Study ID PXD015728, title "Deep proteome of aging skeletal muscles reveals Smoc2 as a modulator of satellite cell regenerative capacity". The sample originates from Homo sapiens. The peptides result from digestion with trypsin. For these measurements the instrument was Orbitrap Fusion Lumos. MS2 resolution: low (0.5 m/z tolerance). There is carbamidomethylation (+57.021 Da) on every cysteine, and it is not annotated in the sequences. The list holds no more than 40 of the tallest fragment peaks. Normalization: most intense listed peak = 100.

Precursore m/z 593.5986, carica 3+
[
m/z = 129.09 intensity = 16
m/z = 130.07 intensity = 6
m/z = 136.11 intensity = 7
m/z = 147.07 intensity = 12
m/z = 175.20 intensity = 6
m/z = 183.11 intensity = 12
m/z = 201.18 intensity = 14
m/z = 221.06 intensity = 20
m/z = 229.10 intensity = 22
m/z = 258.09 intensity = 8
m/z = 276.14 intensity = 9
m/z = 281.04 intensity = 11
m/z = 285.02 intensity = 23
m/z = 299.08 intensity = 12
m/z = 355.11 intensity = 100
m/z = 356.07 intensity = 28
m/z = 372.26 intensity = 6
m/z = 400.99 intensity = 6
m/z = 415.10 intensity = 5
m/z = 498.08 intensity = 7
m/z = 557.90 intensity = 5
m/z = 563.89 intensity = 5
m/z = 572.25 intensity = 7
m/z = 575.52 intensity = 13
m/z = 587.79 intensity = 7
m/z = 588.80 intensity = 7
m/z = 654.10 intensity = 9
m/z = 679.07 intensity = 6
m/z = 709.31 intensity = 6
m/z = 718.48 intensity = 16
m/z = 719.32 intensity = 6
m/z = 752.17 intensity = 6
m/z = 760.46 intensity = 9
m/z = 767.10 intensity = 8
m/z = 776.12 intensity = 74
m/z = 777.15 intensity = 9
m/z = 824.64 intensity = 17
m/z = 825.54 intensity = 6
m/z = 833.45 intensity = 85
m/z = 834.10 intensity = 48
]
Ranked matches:
1. LDDEEEEKKEEEEK (prob. 99%)
Elemental formula: C72H115N17O35; Calculated monoisotopic mass: 1777.7741 Da; Precursor error: -0.1 ppm; Explained intensity: 42%; Cleavages seen: 6 of 13; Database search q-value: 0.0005; Source protein: Histone-lysine N-methyltransferase 2B (KMT2B, Q9UMN6); Neutral mass: 1777.774 Da; Order not fixed by the main ion series: E5-E12
Peak assignments: y1-H2O = 129.09, y1 = 147.07, a2 = 201.18, b2 = 229.10, y2-H2O = 258.09, y2 = 276.14, prec-H2O^3+ = 587.79, y10^2+ = 654.10, y11-H2O^2+ = 709.31, y11^2+ = 718.48, b12^2+ = 752.17, y12^2+ = 776.12, y13^2+ = 833.45